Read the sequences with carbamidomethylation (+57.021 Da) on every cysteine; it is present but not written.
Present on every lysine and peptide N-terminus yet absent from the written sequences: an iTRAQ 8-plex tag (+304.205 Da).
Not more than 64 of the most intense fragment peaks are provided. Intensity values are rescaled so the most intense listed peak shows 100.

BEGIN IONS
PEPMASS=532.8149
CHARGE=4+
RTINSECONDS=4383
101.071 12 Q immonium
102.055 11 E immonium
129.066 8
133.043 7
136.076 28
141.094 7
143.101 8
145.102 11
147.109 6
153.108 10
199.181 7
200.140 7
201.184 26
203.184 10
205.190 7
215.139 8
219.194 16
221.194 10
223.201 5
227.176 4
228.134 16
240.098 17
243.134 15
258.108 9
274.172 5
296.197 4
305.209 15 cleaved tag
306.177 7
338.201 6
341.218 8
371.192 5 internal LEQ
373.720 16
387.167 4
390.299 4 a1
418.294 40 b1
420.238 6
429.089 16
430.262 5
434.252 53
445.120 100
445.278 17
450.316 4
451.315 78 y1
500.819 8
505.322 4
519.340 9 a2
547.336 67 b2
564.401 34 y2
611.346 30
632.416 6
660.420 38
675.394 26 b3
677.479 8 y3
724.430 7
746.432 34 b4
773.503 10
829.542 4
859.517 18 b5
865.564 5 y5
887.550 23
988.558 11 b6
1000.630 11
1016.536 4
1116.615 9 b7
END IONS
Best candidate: LEQALEQFSTLLK
Match confidence: almost certain
Elemental formula: C83[13C]14H162N22[15N]2O28
Calculated monoisotopic mass: 2127.2401 Da
Cleavages seen: 11 of 12
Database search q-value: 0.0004
Protein match: Spectrin repeat containing nuclear envelope protein 1 (Syne1, A0ABK0LEP2)
Residues: 2953-2965
Order taken from the database: S9-T10

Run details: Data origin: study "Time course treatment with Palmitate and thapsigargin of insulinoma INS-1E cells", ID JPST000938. In terms of species, the sample is from Rattus rattus. The sample: material: INS-1E insulinoma cells; strain: INS-1E. Digestion: trypsin. Instrument: LTQ Orbitrap Velos, HCD.